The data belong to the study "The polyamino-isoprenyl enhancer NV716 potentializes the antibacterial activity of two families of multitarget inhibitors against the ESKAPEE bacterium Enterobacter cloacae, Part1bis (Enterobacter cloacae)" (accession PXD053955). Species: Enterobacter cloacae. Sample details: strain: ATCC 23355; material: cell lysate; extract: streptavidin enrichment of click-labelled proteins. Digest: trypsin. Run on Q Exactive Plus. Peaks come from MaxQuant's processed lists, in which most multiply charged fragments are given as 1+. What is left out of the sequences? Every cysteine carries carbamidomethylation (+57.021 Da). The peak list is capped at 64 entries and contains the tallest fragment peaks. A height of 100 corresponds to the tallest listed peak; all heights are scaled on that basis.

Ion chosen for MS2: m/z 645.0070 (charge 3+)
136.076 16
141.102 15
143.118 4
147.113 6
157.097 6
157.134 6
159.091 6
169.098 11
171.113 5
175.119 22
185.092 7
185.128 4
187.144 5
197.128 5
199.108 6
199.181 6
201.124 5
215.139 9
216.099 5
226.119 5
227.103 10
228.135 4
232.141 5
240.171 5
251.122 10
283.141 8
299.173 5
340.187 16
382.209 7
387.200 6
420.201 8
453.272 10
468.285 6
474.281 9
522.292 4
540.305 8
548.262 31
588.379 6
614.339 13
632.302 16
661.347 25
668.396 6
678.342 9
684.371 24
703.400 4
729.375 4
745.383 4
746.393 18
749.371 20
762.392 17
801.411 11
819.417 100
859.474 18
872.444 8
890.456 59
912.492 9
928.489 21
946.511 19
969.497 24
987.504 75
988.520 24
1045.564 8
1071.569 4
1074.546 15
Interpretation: MFKPELLSPAGTLQNMR
Confidence in the match: firm, 99%
Mass error: +1.6 ppm | Bond coverage: 10 of 16 | Neutral mass: 1931.999 Da
Ion assignments:
  819.417 y7
  987.504 y9
  890.456 y8
  548.262 y4
  661.347 y5
  684.371 b13-18^2
  969.497 y9-18
  988.520 y9 isotope
  175.119 y1
  928.489 b8-18
  946.511 b8
  746.393 b6
  859.474 b7
  762.392 y6
  340.187 internal PEL
  141.102 internal PA-28
  1074.546 y10
  801.411 y7-18
  169.098 internal PA
  453.272 internal PELL
  251.122 a2
  227.103 internal PE
  215.139 internal TL
  420.201 y3
  872.444 y8-18
  540.305 internal PELLS
  185.092 internal SP
  199.108 internal PE-28
  157.097 internal SP-28
  468.285 internal KPEL
  187.144 internal TL-28
  226.119 internal PAG
  197.128 internal TL-18
  201.124 internal LS
  522.292 b9^2
  729.375 b6-17